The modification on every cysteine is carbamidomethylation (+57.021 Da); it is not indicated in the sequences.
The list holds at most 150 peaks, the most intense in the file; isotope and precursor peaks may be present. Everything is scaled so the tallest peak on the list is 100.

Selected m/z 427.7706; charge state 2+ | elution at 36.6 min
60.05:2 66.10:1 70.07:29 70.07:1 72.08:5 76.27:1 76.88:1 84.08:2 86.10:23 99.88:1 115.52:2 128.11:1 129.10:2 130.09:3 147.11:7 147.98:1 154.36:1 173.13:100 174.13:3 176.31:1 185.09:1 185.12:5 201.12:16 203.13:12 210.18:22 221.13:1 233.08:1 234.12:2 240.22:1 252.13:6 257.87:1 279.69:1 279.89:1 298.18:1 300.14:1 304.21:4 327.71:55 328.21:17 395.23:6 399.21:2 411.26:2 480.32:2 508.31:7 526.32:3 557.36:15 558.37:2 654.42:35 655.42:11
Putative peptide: SLPPSILK (90%)
Modified residues: none | Formula: C40H71N9O11 | Precursor error: -0.8 ppm | Explained intensity: 80% | Cleavages seen: 4 of 7 | Source protein: Oxygen-dependent coproporphyrinogen-III oxidase (hemF, P72848) | Position in protein: 86-93 | Organism: Synechocystis sp. | Observed mass: 853.527 Da | Order taken from the database: S1-L2, S5-L7
Fragment assignments: 60.05 (a1), 70.07 (immonium P), 84.08 (immonium K-17), 86.10 (immonium L/I), 129.10 (y1-18), 130.09 (y1-17), 147.11 (y1), 173.13 (a2), 174.13 (a2 isotope), 185.09 (int(PS)), 201.12 (b2), 298.18 (b3), 327.71 (y6^2+), 328.21 (y6^2+ isotope), 395.23 (b4), 411.26 (int(PSIL)), 508.31 (int(PPSIL)), 557.36 (y5), 558.37 (y5 isotope), 654.42 (y6), 655.42 (y6 isotope)

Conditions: Sample source (organism): Synechocystis sp. PCC 6803 substr. GT-I. Proteolysis was carried out with trypsin. Spectra were recorded on Q Exactive HF using HCD fragmentation.